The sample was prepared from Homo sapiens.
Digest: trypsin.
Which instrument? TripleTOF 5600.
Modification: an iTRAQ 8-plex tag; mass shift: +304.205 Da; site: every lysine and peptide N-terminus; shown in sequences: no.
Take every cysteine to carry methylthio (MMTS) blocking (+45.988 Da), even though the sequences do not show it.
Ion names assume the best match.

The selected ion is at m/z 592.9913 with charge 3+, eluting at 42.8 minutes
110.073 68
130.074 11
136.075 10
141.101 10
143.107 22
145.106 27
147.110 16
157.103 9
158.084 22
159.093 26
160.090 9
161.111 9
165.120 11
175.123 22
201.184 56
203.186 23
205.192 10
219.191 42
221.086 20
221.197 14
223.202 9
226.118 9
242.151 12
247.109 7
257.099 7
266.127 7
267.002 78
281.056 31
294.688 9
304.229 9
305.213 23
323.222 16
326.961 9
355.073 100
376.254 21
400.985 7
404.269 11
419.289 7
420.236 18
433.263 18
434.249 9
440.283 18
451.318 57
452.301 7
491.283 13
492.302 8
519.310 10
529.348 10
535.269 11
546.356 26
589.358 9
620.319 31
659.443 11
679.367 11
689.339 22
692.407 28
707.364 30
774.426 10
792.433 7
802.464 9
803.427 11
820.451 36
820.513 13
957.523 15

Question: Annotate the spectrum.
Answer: y(4) at 529.35 | y(5) +Y at 692.41 | y(7) +HQ at 957.52 | y(11)(2+) at 679.37 | b(1) +D at 420.24 | b(2) +A at 491.28 | b(3) +E at 620.32 | b(4) +S at 707.36 | b(5) +I at 820.45 | y(6)-NH3 at 803.43 | b(4)-H2O at 689.34 | Imm-H at 110.07 | Imm-Y at 136.08 | tag ion at 305.21

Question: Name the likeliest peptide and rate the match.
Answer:
1) DAESIHQYLLQR	0.99

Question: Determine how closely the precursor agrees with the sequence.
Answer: The theoretical m/z is 592.9897, which gives an error of +2.7 ppm.

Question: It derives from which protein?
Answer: Puromycin-sensitive aminopeptidase (NPEPPS, P55786), residues 901 to 912.